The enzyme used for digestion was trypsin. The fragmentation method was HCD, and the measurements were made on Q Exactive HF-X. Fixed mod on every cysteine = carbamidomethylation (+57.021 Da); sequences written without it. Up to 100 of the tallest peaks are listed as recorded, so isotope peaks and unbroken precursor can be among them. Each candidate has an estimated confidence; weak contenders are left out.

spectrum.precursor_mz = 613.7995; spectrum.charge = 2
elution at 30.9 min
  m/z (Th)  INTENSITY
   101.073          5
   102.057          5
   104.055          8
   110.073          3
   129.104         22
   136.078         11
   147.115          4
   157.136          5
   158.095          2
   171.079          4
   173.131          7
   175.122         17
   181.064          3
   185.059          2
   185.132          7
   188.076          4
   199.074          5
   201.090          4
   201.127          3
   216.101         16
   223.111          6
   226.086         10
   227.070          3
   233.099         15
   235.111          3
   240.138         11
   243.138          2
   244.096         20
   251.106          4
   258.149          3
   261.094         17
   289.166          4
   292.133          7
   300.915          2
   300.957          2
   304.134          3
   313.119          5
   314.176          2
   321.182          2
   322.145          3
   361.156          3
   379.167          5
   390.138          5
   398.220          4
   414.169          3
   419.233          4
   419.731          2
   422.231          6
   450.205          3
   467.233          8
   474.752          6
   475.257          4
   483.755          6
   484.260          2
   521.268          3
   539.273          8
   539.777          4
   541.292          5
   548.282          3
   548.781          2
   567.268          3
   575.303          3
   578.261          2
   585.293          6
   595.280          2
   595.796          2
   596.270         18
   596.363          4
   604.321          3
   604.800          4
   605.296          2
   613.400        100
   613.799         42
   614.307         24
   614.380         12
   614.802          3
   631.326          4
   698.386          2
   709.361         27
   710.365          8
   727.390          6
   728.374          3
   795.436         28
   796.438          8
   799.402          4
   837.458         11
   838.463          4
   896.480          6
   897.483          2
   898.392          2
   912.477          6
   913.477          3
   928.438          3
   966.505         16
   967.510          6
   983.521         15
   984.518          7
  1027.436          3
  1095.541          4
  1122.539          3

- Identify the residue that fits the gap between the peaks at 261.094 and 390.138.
  Observed 129.044, residue mass 129.043, matched to glutamate (E).

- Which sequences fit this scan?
  MEEKLEYER
Conf.: 99%

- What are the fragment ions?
  102.06,immonium E
104.06,immonium M
136.08,immonium Y
158.10,y1-NH3
175.12,y1
233.10,a2
251.11,b4-NH3^2+
261.09,b2
390.14,b3
419.23,y6^2+
419.73,y6^2+ iso1
450.21,y3-NH3
467.23,y3
474.75,y7-H2O^2+
475.26,y7-H2O^2+ iso1
483.76,y7^2+
484.26,y7^2+ iso1
539.27,y8-H2O^2+
539.78,y8-H2O^2+ iso1
548.28,y8^2+
548.78,y8^2+ iso1
578.26,y4-H2O
596.27,y4
613.80,p^2+
631.33,b5
709.36,y5
710.37,y5 iso1
837.46,y6
838.46,y6 iso1
966.51,y7
967.51,y7 iso1
1095.54,y8

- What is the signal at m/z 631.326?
  m/z: 631.326 | Ion: b5 | Description: the first 5 residues (MEEKL), charge 1+